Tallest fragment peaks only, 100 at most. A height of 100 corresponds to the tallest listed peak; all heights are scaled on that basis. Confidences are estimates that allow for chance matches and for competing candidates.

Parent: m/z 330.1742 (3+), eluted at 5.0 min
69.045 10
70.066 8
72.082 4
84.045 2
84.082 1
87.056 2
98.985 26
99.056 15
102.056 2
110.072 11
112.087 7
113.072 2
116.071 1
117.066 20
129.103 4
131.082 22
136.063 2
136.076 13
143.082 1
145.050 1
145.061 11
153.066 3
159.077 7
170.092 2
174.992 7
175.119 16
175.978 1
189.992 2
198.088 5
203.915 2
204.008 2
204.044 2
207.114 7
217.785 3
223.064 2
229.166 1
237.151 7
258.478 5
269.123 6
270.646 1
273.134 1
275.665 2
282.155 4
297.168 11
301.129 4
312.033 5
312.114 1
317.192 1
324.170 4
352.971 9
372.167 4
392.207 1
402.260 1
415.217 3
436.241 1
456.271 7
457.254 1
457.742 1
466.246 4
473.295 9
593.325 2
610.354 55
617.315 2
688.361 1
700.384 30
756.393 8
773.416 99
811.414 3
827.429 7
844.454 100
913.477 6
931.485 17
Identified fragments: y1 +R = 175.12; y3 +AR = 402.26; y4 +A = 473.30; y4²⁺ = 237.15; y5 +H = 610.35; y6 +Y = 773.42; y6³⁺ = 258.48; y7 +A = 844.45; y7³⁺ = 282.16; y8 +S = 931.49; y8²⁺ = 466.25; b2 +GS = 145.06; y4-NH3 = 456.27; y5-NH3 = 593.33; y5-NH3²⁺ = 297.17; y6-NH3 = 756.39; y7-NH3 = 827.43; y8-H2O = 913.48; b3-H2O = 198.09; a2 = 117.07; precursor-H2O³⁺ = 324.17; int. SA-CO = 131.08; int. AA = 143.08; int. SA = 159.08; int. YH-CO = 273.13; int. YH = 301.13; int. AYH = 372.17; int. HAAR = 436.24; immonium H = 110.07; immonium R-NH3 = 112.09; immonium Y = 136.08
Top hit: GSAYHAARR
P(correct): 0.99
Other contenders: none close
Mods: none; Elemental formula: C41H65N17O12; Theoretical neutral mass: 987.4999 Da; Precursor mass error: +0.9 ppm; Source protein: Dual specificity protein phosphatase 4 (DUSP4, Q13115); Protein positions: 206-214; Species: Homo sapiens; Observed mass: 987.501 Da

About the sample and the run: Species: Homo sapiens. The sample: extract: MHC class I immunoprecipitated peptides. No protease was added before measurement. Analysis was carried out on orbitrap.